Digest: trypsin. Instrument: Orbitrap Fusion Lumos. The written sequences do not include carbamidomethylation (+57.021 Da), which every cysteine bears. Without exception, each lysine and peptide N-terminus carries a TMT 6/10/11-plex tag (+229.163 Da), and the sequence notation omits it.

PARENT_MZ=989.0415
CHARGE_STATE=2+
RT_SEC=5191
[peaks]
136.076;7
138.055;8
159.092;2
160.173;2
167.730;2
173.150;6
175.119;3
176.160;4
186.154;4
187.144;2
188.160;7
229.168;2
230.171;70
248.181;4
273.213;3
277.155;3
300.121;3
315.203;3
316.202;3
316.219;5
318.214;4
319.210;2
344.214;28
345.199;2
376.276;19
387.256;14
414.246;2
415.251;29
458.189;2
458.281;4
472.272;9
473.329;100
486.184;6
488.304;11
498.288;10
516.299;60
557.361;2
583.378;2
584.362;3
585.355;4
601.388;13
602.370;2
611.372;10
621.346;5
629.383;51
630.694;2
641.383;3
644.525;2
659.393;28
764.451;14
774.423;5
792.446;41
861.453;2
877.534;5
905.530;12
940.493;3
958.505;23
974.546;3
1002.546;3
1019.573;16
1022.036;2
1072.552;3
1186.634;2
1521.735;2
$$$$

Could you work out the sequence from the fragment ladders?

The precursor, m/z 989.0415 with charge state 2+, has neutral mass 1976.068 Da.

y series | from C-terminus | start H2O + H+ (19.018):
y1 376.276: +357.258 = K(+229.16)
y2 473.329: +97.053 = P
y3 602.370: +129.041 = E
y4 659.393: +57.023 = G
y5 774.423: +115.030 = D
y6 861.453: +87.030 = S
y7 958.505: +97.052 = P
y8 1072.552: +114.047 = N
Difference between MH+ and the last y ion: 904.52 = a gap (residues unknown)

We read the b series from the N-terminus, starting from a proton (1.007):
b1 344.214: +343.207 = N with the terminal +229.16
b2 415.251: +71.037 = A
b3 516.299: +101.048 = T
b4 629.383: +113.084 = L/I
b5 792.446: +163.063 = Y
b6 905.530: +113.084 = L/I
b7 1019.573: +114.043 = N

NATLYLNPSDGEPK matches; calculated mass 1976.062 Da. Note that the steps do not separate L from I.

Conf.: 0.99
Peak identities:
* 136.08 = Y immonium
* 230.17 = intact tag
* 277.16 = internal-LY
* 300.12 = internal-PSD
* 316.22 = a1
* 344.21 = b1
* 376.28 = y1
* 387.26 = a2
* 415.25 = b2
* 473.33 = y2
* 486.18 = internal-PSDGE
* 488.30 = a3
* 498.29 = b3-H2O
* 516.30 = b3
* 584.36 = y3-H2O
* 601.39 = a4
* 602.37 = y3
* 611.37 = b4-H2O
* 629.38 = b4
* 641.38 = y4-H2O
* 659.39 = y4
* 764.45 = a5
* 774.42 = y5
* 792.45 = b5
* 861.45 = y6
* 877.53 = a6
* 905.53 = b6
* 940.49 = y7-H2O
* 958.51 = y7
* 1002.55 = b7-NH3
* 1019.57 = b7
* 1072.55 = y8
* 1186.63 = b9-NH3